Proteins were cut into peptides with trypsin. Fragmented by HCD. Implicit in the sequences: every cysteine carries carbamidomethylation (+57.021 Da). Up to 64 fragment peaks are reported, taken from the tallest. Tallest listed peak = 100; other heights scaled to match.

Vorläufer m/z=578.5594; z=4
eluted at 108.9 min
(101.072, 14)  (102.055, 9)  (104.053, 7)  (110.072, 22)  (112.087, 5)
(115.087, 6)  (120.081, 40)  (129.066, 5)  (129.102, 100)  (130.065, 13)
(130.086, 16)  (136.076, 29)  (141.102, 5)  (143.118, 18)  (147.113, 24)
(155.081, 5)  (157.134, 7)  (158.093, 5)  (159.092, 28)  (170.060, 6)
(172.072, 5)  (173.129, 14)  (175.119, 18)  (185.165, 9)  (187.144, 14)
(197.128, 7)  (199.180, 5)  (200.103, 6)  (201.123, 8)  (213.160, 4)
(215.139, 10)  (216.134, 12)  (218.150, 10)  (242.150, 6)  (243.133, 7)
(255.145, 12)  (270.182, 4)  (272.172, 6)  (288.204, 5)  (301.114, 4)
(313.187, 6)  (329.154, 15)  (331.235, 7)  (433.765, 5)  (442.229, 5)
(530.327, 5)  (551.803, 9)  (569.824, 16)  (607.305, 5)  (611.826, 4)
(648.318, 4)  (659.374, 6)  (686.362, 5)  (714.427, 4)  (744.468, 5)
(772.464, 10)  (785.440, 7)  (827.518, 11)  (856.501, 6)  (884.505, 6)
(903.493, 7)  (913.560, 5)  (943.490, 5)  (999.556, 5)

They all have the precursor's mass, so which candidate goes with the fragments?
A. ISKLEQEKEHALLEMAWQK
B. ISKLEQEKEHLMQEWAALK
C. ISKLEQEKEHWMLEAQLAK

The answer is C. Count of matched b and y ions: 3 for A, 4 for B and 9 for C.

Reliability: 99%
Explained peaks:
- 129.102: y1-18
- 159.092: immonium W
- 147.113: y1
- 110.072: immonium H
- 130.086: y1-17
- 101.072: immonium Q
- 173.129: a2
- 218.150: y2
- 772.464: y7
- 102.055: immonium E
- 201.123: b2
- 903.493: y8
- 104.053: immonium M
- 331.235: y3
- 313.187: internal-AQL
- 659.374: y6
- 442.229: internal-LEAQ
- 530.327: y5
- 611.826: b10^2